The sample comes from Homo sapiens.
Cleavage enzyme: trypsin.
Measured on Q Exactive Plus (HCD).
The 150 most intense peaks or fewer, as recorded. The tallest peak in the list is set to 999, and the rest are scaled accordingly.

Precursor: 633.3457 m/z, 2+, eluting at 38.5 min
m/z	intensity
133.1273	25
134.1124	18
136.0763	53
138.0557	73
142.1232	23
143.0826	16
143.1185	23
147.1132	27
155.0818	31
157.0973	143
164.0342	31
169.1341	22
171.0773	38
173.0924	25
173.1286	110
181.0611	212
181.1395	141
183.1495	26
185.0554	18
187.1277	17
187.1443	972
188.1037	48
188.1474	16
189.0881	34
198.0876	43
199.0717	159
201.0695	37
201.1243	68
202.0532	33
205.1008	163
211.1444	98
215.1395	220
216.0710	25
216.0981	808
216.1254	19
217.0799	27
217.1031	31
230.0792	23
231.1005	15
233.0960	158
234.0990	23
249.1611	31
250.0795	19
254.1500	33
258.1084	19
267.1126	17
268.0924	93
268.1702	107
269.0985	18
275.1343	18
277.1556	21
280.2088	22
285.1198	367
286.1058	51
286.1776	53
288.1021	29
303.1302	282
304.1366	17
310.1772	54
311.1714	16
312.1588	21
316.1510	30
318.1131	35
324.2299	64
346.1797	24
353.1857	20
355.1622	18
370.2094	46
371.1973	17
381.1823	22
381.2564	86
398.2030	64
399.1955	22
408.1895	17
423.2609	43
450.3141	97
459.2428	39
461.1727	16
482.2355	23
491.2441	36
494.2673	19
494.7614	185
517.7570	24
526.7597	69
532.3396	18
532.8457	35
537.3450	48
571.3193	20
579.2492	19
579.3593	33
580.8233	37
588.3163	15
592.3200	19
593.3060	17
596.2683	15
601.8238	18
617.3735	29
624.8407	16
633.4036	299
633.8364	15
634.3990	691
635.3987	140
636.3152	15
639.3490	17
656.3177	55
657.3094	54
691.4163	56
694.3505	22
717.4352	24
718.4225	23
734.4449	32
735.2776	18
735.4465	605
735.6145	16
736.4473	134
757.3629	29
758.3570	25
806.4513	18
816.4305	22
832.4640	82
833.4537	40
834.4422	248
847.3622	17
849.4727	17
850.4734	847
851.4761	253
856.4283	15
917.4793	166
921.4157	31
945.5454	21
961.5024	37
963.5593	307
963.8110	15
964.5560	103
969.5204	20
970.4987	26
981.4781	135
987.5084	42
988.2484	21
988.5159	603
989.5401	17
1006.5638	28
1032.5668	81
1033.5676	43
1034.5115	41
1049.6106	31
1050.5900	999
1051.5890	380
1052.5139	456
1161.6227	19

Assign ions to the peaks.
m/z 181.1395: y1+
m/z 268.1702: y2+
m/z 381.2564: y3+
m/z 537.3450: y5+
m/z 735.4465: y7+
m/z 850.4734: y8+
m/z 963.5593: y9+
m/z 1050.5900: y10+
m/z 216.0981: b2+
m/z 303.1302: b3+
m/z 617.3735: y6-NH3+
m/z 717.4352: y7-H2O+
m/z 718.4225: y7-NH3+
m/z 832.4640: y8-H2O+
m/z 833.4537: y8-NH3+
m/z 945.5454: y9-H2O+
m/z 1161.6227: y11-NH3+
m/z 580.8233: y11-H2O++
m/z 198.0876: b2-H2O+
m/z 199.0717: b2-NH3+
m/z 285.1198: b3-H2O+
m/z 286.1058: b3-NH3+
m/z 398.2030: b4-H2O+
m/z 188.1037: a2+
m/z 275.1343: a3+
m/z 155.0818: internal PG
m/z 157.0973: internal GV
m/z 173.1286: internal SI-CO
m/z 189.0881: internal DT-CO
m/z 201.1243: internal SI
m/z 217.0799: internal DT
m/z 254.1500: internal PGV
m/z 316.1510: internal SID
m/z 217.1031: b2+ M+1
m/z 304.1366: b3+ M+1
m/z 736.4473: y7+ M+1
m/z 851.4761: y8+ M+1
m/z 964.5560: y9+ M+1
m/z 1051.5890: y10+ M+1

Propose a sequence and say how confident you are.
SQSIDTPGVISR(+6)
Probability correct: 99%

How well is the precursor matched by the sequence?
The expected m/z is 633.3432, making the error +3.9 ppm.